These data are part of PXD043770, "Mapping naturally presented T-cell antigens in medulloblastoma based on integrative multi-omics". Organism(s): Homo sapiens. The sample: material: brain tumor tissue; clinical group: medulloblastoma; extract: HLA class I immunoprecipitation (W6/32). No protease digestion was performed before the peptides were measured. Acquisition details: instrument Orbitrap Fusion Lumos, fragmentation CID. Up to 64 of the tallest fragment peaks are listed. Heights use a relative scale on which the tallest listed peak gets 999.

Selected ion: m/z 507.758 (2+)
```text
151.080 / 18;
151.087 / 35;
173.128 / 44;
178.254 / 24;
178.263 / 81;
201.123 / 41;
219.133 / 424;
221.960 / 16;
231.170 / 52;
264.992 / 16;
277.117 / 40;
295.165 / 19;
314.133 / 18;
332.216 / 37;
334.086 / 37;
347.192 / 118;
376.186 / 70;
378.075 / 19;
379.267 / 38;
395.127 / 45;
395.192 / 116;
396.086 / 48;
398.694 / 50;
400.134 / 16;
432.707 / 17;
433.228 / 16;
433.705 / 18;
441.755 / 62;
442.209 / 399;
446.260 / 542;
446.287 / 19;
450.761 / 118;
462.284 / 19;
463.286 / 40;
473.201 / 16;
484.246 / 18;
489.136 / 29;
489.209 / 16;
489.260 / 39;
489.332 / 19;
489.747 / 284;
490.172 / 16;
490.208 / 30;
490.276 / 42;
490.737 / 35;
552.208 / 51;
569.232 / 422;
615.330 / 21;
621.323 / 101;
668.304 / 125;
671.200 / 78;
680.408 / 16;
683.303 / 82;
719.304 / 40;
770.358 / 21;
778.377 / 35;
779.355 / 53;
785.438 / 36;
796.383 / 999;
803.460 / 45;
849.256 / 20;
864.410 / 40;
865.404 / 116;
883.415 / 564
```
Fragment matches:
- y2, 219.133
- y3, 332.216
- y4, 446.260
- b3, 314.133
- b7, 683.303
- b8, 796.383
- b9, 883.415
- y2-H2O, 201.123
- b8-H2O, 778.377
- b8-NH3, 779.355
- b9-H2O, 865.404
Leading candidate: TPDPSANISL - 99%
Theoretical neutral mass: 1013.5029 Da | Explained intensity: 48% | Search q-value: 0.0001 | Protein's organism: Homo sapiens | Neutral mass: 1013.501 Da | Order not fixed by the main ion series: T1-D3, P4-A6